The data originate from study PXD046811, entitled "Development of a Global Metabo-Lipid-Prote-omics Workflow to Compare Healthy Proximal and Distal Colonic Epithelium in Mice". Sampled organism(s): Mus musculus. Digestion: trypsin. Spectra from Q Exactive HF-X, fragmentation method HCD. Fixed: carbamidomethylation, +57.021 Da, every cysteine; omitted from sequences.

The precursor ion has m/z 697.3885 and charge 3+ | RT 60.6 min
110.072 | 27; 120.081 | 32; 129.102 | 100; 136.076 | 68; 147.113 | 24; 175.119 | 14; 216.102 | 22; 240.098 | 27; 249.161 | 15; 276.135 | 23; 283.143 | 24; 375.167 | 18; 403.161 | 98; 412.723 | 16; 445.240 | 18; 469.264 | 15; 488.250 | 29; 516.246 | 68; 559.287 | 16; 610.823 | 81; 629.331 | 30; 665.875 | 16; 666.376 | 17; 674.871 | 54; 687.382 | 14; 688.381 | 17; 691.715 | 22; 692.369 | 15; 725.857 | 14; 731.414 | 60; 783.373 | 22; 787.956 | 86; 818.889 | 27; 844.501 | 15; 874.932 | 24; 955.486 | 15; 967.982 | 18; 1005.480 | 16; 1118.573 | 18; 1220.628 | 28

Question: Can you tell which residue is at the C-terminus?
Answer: Residue: lysine (K).

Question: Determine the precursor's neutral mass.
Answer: From (m/z − 1.00728) × 3 we get 2089.144 Da.

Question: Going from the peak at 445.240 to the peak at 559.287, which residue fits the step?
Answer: The match is asparagine (N): gap 114.047, residue mass 114.043.

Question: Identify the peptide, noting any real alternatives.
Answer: [-17.0265]-QQYIILKPGEIHKNPSNK
Conf.: near certain
Other possibilities: -

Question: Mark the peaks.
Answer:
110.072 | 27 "immonium H"; 120.081 | 32 "?"; 129.102 | 100 "y1-18"; 136.076 | 68 "immonium Y"; 147.113 | 24 "y1"; 175.119 | 14 "?"; 216.102 | 22 "?"; 240.098 | 27 "b2"; 249.161 | 15 "?"; 276.135 | 23 "?"; 283.143 | 24 "?"; 375.167 | 18 "a3"; 403.161 | 98 "b3"; 412.723 | 16 "y7(2+)"; 445.240 | 18 "y4"; 469.264 | 15 "y8(2+)"; 488.250 | 29 "a4"; 516.246 | 68 "b4"; 559.287 | 16 "y5"; 610.823 | 81 "y11(2+)"; 629.331 | 30 "b5"; 665.875 | 16 "?"; 666.376 | 17 "?"; 674.871 | 54 "y12(2+)"; 687.382 | 14 "y6"; 688.381 | 17 "?"; 691.715 | 22 "prec-17(3+)"; 692.369 | 15 "?"; 725.857 | 14 "?"; 731.414 | 60 "y13(2+)"; 783.373 | 22 "?"; 787.956 | 86 "y14(2+)"; 818.889 | 27 "?"; 844.501 | 15 "y15(2+)"; 874.932 | 24 "?"; 955.486 | 15 "?"; 967.982 | 18 "?"; 1005.480 | 16 "?"; 1118.573 | 18 "?"; 1220.628 | 28 "?"

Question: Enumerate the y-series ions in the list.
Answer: y1, y4, y5, y6, y7, y8, y11, y12, y13, y14 and y15.

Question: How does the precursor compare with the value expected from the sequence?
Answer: Calc. m/z 697.3846, error +5.6 ppm.